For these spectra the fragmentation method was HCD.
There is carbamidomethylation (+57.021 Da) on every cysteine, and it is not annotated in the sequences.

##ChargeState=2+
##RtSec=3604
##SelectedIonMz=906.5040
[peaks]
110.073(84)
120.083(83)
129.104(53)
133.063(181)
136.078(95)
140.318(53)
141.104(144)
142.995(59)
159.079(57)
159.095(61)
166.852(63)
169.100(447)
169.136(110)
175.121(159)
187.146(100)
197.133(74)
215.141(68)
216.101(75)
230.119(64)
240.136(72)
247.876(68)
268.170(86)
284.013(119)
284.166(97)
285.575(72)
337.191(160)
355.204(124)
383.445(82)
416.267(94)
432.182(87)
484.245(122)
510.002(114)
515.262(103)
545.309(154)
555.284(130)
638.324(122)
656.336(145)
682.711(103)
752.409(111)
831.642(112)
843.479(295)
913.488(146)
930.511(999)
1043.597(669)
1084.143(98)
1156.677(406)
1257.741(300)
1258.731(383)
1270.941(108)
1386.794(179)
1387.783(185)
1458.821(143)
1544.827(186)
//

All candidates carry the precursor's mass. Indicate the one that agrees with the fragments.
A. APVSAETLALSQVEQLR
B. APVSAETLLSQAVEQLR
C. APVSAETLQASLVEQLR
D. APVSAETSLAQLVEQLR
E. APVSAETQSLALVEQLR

B: APVSAETLLSQAVEQLR. The counts of b and y ions that match are 11 for A, 13 for B, 11 for C, 10 for D and 10 for E.

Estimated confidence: very strong, 99%
Ion assignments: 930.511 = y8, 1043.597 = y9, 169.100 = b2, 1156.677 = y10, 1257.741 = y11, 843.479 = y7, 1544.827 = y14, 1386.794 = y12, 337.191 = b4-H2O, 175.121 = y1, 545.309 = y4, 913.488 = y8-NH3, 656.336 = b7, 141.104 = a2, 555.284 = b6, 355.204 = b4, 484.245 = internal PVSAE, 638.324 = b7-H2O, 169.136 = internal PV-CO, 187.146 = internal TL-CO, 284.166 = internal PVS, 416.267 = y3, 268.170 = b3, 216.101 = internal SQ, 197.133 = internal PV, 215.141 = internal TL, 159.079 = internal SA